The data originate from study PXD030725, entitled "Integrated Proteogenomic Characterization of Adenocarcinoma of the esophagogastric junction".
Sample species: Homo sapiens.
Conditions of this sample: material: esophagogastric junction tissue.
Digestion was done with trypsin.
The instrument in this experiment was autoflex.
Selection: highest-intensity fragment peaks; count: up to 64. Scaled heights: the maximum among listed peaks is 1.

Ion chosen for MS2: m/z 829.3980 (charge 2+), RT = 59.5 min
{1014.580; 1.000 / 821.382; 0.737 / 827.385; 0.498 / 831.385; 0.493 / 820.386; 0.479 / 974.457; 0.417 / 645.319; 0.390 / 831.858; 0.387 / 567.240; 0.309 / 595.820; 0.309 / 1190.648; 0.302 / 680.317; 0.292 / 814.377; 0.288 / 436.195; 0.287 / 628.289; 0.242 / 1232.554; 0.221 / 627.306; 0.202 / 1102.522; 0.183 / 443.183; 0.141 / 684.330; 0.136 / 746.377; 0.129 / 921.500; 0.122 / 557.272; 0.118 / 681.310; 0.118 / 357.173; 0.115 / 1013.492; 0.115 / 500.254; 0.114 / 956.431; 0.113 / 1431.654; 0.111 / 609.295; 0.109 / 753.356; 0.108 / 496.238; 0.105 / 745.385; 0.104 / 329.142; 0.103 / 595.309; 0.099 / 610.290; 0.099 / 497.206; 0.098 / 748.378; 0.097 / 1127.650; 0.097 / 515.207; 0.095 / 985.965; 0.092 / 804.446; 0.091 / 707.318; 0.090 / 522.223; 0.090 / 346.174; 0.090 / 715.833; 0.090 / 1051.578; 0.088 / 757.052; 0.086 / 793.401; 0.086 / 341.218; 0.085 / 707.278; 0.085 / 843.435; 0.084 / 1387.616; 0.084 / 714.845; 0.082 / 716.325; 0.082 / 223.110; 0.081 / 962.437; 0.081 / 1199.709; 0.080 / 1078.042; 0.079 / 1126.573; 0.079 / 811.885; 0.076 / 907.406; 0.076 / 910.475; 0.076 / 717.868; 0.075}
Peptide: QVAQEQFFLMC[+57.0215]TR (confident)
Modified residues: carbamidomethylation on C11
Molecular formula: C72H112N20O21S2
Calculated monoisotopic mass: 1656.7752 Da
Matched intensity: 32%
Cleavages seen: 7 of 12
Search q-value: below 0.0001
Order not shown by the fragments: Q1-V2, A3-E5, C11-R13
Explained peaks:
mz,ion
436.195,y3
567.240,y4
680.317,y5
827.385,y6
974.457,y7
1102.522,y8
715.833,y11++
684.330,b6
831.385,b7
956.431,y7-H2O
707.318,y11-NH3++
814.377,b7-NH3
820.386,precursor-H2O++